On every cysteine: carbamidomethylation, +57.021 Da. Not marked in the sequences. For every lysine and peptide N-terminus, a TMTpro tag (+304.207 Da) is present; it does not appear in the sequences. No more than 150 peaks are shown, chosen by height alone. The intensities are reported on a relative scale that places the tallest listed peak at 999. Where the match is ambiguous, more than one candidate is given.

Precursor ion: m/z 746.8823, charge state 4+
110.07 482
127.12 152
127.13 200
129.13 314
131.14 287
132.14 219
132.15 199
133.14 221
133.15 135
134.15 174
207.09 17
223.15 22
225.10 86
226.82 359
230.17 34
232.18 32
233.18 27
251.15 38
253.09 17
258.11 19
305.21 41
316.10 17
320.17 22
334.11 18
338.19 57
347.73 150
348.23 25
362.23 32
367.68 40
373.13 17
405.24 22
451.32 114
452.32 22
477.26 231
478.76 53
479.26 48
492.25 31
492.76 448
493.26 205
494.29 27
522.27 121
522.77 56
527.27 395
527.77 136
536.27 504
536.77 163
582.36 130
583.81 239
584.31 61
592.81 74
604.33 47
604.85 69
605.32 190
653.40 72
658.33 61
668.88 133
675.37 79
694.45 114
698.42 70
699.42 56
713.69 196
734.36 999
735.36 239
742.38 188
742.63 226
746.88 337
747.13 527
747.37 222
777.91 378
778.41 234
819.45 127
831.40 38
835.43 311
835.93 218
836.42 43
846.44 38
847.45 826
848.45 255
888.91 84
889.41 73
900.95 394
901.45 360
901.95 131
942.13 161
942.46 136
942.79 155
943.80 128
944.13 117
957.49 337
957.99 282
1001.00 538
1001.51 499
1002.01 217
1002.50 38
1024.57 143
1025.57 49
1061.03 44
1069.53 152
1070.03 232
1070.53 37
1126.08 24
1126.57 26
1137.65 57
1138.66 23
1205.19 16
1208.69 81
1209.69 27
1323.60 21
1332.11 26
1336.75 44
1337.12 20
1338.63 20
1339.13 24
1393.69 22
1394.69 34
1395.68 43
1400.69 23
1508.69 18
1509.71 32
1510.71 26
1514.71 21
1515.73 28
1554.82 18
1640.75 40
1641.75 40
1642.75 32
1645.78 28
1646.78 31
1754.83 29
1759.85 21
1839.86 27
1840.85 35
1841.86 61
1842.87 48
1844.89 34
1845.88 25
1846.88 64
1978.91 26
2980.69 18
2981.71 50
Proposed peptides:
* GDQEIHSLMDSMQAISQDSKR (0.99)
Formula: C111[13C]14H208N32[15N]4O43S2 | Theoretical neutral mass: 2983.4989 Da | Backbone bonds with an ion: 16 of 20 | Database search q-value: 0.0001 | Organism: Bdellovibrio bacteriovorus
What each peak is:
ion	m/z
H immonium	110.07
reporter	127.12
reporter	127.13
reporter	129.13
reporter	131.14
reporter	132.14
reporter	132.15
reporter	133.14
reporter	133.15
reporter	134.15
HS-H2O internal	207.09
IH-CO internal	223.15
HS internal	225.10
IH internal	251.15
QE internal	258.11
tag ion	305.21
MDS-H2O internal	316.10
MDS internal	334.11
y3++	347.73
y3++ isotope	348.23
b1	362.23
DQE internal	373.13
y4++	405.24
b2	477.26
b6++	492.76
b6++ isotope	493.26
b7-H2O++	527.27
b7-H2O++ isotope	527.77
b7++	536.27
b7++ isotope	536.77
b8-H2O++	583.81
b8-H2O++ isotope	584.31
b8++	592.81
y8++	604.85
b3	605.32
b9++	658.33
y9++	668.88
y3	694.45
b4	734.36
b4 isotope	735.36
p-H2O++++	742.38
p-NH3++++	742.63
p++++	746.88
p++++ isotope	747.13
y11++	777.91
y11++ isotope	778.41
a5	819.45
y12++	835.43
y12++ isotope	835.93
y12++ 2nd isotope	836.42
b5	847.45
b5 isotope	848.45
b13++	888.91
b13++ isotope	889.41
y13++	900.95
y13++ isotope	901.45
y13++ 2nd isotope	901.95
y14++	957.49
y14++ isotope	957.99
y15++	1001.00
y15++ isotope	1001.51
y15++ 2nd isotope	1002.01
y15++ 3rd isotope	1002.50
y6	1024.57
y6 isotope	1025.57
y16-NH3++	1061.03
y16++	1069.53
y16++ isotope	1070.03
y16++ 2nd isotope	1070.53
y17++	1126.08
y17++ isotope	1126.57
y7	1137.65
y7 isotope	1138.66
y8	1208.69
y8 isotope	1209.69
y9	1336.75
y11	1554.82

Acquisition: Sample organism: Bdellovibrio bacteriovorus HD100. Recorded for this sample: strain: HD100 and K-12 MG1655; material: cell pellet; genotype: wild type; medium: Ca/HEPES buffer. Enzymatic digestion was performed using trypsin. Acquired on Orbitrap Fusion Lumos.